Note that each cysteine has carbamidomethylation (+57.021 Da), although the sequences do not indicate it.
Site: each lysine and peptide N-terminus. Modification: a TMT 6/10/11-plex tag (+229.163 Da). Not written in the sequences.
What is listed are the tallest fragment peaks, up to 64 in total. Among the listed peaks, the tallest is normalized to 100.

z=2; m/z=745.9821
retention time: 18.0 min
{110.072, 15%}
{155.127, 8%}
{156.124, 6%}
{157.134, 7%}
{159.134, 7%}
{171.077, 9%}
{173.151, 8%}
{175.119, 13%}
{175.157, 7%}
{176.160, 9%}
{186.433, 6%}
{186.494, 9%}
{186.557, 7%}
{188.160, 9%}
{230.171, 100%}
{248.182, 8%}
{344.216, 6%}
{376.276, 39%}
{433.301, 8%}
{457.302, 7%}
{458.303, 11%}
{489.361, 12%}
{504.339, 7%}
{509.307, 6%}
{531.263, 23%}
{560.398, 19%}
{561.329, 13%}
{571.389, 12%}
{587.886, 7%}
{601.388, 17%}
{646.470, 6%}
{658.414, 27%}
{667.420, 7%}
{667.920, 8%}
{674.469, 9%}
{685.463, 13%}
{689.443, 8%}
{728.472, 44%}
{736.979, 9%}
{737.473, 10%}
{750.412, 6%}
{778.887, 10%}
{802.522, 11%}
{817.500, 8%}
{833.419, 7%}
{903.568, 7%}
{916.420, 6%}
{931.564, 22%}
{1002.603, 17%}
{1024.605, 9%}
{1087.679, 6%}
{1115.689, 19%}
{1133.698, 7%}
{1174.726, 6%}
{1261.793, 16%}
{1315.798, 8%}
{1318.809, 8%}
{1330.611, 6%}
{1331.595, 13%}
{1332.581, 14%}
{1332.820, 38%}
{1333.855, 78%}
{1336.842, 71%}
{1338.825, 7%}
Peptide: SKQEALK
Confidence: firm
Other candidates: none in contention
Chemical formula: C58[13C]12H122N13[15N]3O18
Calculated monoisotopic mass: 1489.9437 Da
Explained intensity: 32%
Cleavages seen: 6 of 6
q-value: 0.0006
Precursor neutral mass: 1489.950 Da
Stretches of unproven order: none
Peak identities: 230.171 = tag ion | 376.276 = y1 | 489.361 = y2 | 560.398 = y3 | 587.886 = y6++ | 646.470 = a2 | 674.469 = b2 | 689.443 = y4 | 736.979 = parent-H2O++ | 737.473 = parent-NH3++ | 802.522 = b3 | 817.500 = y5 | 903.568 = a4 | 931.564 = b4 | 1002.603 = b5 | 1115.689 = b6

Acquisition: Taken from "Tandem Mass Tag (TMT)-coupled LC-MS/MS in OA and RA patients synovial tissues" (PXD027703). The specimen is from Homo sapiens. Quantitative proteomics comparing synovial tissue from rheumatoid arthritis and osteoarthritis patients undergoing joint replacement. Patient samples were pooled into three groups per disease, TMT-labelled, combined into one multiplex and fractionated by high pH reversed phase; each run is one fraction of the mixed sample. Sample conditions: run type: fraction series; material: synovial tissue; mixed groups: rheumatoid arthritis pools and osteoarthritis pools; extract: high pH reversed-phase peptide fraction. The digest was prepared with trypsin. Fragmentation was carried out by HCD, with Q Exactive as the instrument.